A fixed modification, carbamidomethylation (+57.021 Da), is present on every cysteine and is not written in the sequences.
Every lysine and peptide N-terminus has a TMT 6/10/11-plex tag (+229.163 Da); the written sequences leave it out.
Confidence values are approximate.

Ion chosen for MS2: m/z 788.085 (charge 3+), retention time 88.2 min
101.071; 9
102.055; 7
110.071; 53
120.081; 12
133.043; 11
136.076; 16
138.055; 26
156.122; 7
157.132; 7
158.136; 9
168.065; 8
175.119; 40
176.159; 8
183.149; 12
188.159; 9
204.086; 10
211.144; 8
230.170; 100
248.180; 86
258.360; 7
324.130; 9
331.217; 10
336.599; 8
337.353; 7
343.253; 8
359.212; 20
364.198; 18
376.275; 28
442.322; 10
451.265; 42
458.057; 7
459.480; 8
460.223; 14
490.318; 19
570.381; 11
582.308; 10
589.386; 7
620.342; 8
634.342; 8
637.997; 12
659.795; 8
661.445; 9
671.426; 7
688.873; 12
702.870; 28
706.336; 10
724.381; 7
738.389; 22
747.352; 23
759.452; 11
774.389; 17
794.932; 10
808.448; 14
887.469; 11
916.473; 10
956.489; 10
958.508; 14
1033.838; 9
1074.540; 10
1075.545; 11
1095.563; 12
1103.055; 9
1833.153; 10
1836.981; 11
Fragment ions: 175.119 -> y1+, 451.265 -> y3+, 774.389 -> y6+, 887.469 -> y7+, 958.508 -> y8+, 1095.563 -> y9+, 808.448 -> y11++, 359.212 -> b1+, 747.352 -> b4+, 634.342 -> b6++, 702.870 -> b7++, 738.389 -> b8++, 794.932 -> b9++, 956.489 -> b12++, 331.217 -> a1+, 324.130 -> int. HAD, 102.055 -> E immonium, 110.071 -> H immonium, 133.043 -> C(cam) immonium, 136.076 -> Y immonium, 230.170 -> whole tag
Proposed sequence: EICDKYHAIHADIYR
Match confidence: 0.99
Mods: only the fixed ones
Calculated monoisotopic mass: 2361.2305 Da
Neutral mass: 2361.233 Da

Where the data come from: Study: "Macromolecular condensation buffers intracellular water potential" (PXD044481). Species sampled: Mus musculus. The sample: material: primary lung fibroblasts; tmt channels: control, hypoosmotic, hyperosmotic, low temperature, high temperature (duplicates) mixed in one run. Digestion protease: trypsin. These are HCD spectra acquired on Q Exactive.